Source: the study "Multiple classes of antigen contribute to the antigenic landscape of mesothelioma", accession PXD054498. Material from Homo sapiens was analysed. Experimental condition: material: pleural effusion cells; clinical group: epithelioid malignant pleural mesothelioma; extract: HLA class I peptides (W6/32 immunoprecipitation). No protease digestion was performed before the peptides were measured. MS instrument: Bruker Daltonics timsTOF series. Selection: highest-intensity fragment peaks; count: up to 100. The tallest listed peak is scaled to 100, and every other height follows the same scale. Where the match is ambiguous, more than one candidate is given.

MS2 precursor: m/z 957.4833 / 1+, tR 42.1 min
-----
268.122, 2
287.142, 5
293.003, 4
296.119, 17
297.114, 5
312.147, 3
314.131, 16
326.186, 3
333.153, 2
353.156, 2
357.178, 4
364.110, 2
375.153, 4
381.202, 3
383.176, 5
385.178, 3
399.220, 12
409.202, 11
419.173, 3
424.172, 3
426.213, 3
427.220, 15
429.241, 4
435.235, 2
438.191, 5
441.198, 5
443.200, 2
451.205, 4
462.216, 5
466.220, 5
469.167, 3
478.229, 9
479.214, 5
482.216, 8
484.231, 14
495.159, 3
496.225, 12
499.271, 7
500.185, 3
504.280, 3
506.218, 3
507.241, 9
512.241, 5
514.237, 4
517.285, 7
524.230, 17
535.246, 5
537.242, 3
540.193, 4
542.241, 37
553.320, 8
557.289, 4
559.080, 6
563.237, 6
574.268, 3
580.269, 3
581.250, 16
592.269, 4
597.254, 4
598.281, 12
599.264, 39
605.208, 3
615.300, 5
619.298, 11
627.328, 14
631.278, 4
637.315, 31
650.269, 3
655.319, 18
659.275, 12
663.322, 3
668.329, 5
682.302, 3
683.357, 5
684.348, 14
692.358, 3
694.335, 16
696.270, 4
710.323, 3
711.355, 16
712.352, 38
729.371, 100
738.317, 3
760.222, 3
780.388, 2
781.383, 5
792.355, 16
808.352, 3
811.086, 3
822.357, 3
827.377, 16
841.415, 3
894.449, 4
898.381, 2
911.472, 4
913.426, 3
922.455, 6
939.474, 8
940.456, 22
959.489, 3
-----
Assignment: DLPDTIGNL (confidence 98%)
Modifications: none | Molecular formula: C41H68N10O16 | Calculated mass: 956.4815 Da | Intensity explained: 53% | Protein's organism: Homo sapiens | Neutral mass: 956.476 Da | Order not fixed by the main ion series: D1-L2, P3-D4, N8-L9
Fragment annotation: 517.285: y5, 729.371: y7, 441.198: b4, 542.241: b5, 655.319: b6, 712.352: b7, 399.220: y4-NH3, 499.271: y5-H2O, 615.300: y6-NH3, 711.355: y7-H2O, 524.230: b5-H2O, 637.315: b6-H2O, 694.335: b7-H2O, 808.352: b8-H2O, 627.328: a6, 684.348: a7, 939.474: parent-H2O, 940.456: parent-NH3, 296.119: PDT-H2O internal, 314.131: PDT internal, 427.220: LPDT internal, 484.231: PDTIG internal, 598.281: PDTIGN internal